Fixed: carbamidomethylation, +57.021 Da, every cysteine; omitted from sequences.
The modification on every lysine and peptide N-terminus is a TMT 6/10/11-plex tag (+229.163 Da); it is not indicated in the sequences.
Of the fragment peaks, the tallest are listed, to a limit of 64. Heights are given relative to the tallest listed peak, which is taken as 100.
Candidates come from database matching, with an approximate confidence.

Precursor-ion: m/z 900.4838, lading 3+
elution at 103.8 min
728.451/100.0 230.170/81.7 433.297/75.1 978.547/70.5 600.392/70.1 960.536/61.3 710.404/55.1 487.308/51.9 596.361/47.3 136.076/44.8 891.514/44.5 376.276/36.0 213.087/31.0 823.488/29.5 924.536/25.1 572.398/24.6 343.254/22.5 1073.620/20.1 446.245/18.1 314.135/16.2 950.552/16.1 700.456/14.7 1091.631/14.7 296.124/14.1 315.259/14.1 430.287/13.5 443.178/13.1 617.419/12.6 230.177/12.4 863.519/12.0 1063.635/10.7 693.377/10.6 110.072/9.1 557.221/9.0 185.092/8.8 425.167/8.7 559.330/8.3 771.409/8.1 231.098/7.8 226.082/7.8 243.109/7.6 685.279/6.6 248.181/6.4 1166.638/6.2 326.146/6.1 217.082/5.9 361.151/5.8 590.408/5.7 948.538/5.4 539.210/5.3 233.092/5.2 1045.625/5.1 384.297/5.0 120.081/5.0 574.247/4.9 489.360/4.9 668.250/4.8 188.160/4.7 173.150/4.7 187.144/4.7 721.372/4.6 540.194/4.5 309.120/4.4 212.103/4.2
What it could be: {"ISGLQYSIPDTENQTLNYGK": "confident"}
PTMs: only the fixed ones
Formula: C114[13C]8H193N27[15N]2O39
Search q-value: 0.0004
Source protein: Sickle tail protein homolog (KIAA1217, Q5T5P2)
Taxon: Homo sapiens
Residues the ladder does not order: P9-E12, N13-Q14
Ions assigned:
136.076  Imm-Y
185.092  internal PD-CO
213.087  internal PD
217.082  internal DT
230.170  tag ion
231.098  internal TE
243.109  internal NQ
296.124  internal PDT-H2O
314.135  internal PDT
315.259  a1
343.254  b1
376.276  y1
430.287  b2
433.297  y2
443.178  internal PDTE
487.308  b3
557.221  internal PDTEN
572.398  a4
596.361  y3
600.392  b4
685.279  internal PDTENQ
693.377  y4-NH3
700.456  a5
710.404  y4
728.451  b5
823.488  y5
863.519  a6
891.514  b6
924.536  y6
950.552  a7
960.536  b7-H2O
978.547  b7
1063.635  a8
1073.620  b8-H2O
1091.631  b8
1166.638  y8

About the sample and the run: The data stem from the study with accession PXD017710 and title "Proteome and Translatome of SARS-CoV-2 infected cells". The analysed material came from Homo sapiens. Human cells were infected with SARS-CoV-2 and their proteome and translatome were profiled at 2, 6, 10 and 24 hours after infection. Samples were multiplexed with TMT labelling, with a bridge channel of control sample, and the pooled multiplex was fractionated by high-pH reversed-phase chromatography. Experimental condition: run type: fraction series; material: cells; fraction: 5. Digestion protease: trypsin. The fragmentation method was HCD, and the measurements were made on Q Exactive HF.